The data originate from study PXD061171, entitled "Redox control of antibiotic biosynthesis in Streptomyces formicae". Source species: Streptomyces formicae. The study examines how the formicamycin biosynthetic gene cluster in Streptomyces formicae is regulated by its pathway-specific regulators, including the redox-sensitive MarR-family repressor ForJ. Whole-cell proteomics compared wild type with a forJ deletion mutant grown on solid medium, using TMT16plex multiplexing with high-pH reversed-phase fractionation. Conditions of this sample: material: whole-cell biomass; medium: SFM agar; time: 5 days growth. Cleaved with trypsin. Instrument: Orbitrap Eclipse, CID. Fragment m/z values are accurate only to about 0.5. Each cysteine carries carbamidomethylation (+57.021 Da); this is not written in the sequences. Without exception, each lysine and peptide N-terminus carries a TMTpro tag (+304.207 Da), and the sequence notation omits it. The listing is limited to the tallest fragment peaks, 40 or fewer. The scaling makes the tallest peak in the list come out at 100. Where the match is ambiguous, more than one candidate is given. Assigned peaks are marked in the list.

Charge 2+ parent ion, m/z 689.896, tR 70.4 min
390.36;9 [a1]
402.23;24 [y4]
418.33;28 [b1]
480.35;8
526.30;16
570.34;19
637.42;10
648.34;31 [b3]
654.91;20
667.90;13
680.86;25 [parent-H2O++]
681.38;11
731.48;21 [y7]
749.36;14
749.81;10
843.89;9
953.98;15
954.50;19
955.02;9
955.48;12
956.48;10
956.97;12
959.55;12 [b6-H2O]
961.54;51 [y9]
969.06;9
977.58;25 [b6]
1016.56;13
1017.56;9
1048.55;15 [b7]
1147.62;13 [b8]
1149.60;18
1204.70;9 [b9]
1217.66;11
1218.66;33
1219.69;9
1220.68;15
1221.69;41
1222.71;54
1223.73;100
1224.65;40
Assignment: ITELSEAVGR
ID confidence: firm
Formula: C53[13C]7H104N14[15N]2O20
Theoretical neutral mass: 1377.7788 Da
Backbone bonds with an ion: 6 of 9
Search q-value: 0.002
Protein match: Acetylornithine deacetylase/Succinyl-diaminopimelate desuccinylase-related deacylase (KY5_1509c, A0A291Q4V6)
Termini: one end was not made by the enzyme
Stretches of unproven order: T2-E3, L4-E6